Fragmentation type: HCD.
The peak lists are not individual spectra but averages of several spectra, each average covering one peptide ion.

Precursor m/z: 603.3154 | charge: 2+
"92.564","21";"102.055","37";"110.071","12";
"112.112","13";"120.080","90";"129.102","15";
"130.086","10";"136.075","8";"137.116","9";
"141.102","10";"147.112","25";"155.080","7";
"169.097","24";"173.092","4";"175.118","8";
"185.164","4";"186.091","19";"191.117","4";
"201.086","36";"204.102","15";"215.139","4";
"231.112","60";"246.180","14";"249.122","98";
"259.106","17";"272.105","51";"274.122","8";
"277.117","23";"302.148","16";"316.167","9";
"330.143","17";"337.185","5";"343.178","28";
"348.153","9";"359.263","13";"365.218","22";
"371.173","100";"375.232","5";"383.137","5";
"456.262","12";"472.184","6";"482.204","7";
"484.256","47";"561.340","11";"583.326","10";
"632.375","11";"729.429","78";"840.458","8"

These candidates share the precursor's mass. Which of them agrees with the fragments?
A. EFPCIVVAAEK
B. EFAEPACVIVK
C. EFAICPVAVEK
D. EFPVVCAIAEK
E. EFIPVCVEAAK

Option B. The number of matched b and y ions is 4 for A, 9 for B, 4 for C, 2 for D and 2 for E.

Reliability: high
Peak labels:
147.112 → y1
246.180 → y2
359.263 → y3
561.340 → y5
632.375 → y6
729.429 → y7
365.218 → y7(2+)
277.117 → b2
348.153 → b3
129.102 → y1-H2O
130.086 → y1-NH3
840.458 → y8-H2O
259.106 → b2-H2O
330.143 → b3-H2O
102.055 → a1
249.122 → a2
141.102 → int PA-CO
169.097 → int PA
173.092 → int AE-CO
201.086 → int AE
272.105 → int PAC
274.122 → int ACV
316.167 → int CVI
371.173 → int PACV
484.256 → int PACVI
583.326 → int PACVIV
120.080 → F immonium